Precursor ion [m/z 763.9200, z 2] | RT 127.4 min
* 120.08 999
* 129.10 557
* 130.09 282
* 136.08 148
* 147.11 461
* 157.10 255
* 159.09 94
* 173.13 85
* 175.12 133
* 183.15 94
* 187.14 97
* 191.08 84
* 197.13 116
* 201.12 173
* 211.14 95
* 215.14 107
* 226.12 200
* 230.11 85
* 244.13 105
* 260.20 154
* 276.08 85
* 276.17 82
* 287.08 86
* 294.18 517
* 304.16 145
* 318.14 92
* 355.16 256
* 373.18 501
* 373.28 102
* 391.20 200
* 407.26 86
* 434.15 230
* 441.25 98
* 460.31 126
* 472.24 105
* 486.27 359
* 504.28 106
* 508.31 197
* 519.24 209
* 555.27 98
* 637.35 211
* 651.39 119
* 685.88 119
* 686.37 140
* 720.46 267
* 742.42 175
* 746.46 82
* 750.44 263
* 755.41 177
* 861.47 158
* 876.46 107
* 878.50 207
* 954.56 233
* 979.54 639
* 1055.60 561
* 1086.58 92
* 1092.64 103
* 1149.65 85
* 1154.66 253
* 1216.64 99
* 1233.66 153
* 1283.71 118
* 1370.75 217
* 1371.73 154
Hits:
* (carb)-LSEVTFRPLFFK (near certain, 99%)
Error: -2.5 ppm
Intensity explained: 54%
Bond coverage: 9 of 11
Species: Homo sapiens
Measured neutral mass: 1525.825 Da
Order not fixed by the main ion series: F6-R7, P8-L9
Assignments: 147.11 (y1), 294.18 (y2), 441.25 (y3), 651.39 (y5), 954.56 (y7), 1055.60 (y8), 1154.66 (y9), 1283.71 (y10), 1370.75 (y11), 685.88 (y11^2+), 157.10 (b1), 244.13 (b2), 472.24 (b4), 876.46 (b7), 1086.58 (b9), 1233.66 (b10), 130.09 (y1-NH3), 276.17 (y2-H2O), 226.12 (b2-H2O), 355.16 (b3-H2O), 555.27 (b5-H2O), 1216.64 (b10-NH3), 129.10 (a1), 755.41 (parent-NH3^2+), 173.13 (int VT-CO), 183.15 (int PL-CO), 201.12 (int VT), 211.14 (int PL), 120.08 (Imm-F), 686.37 (y11^2+ isotope)

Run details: The sample comes from Homo sapiens. Sample conditions: run type: fraction series; strain: HEK293; material: cells; dose: 1 mg peptide; fraction: 04. Digestion: trypsin. These are HCD spectra.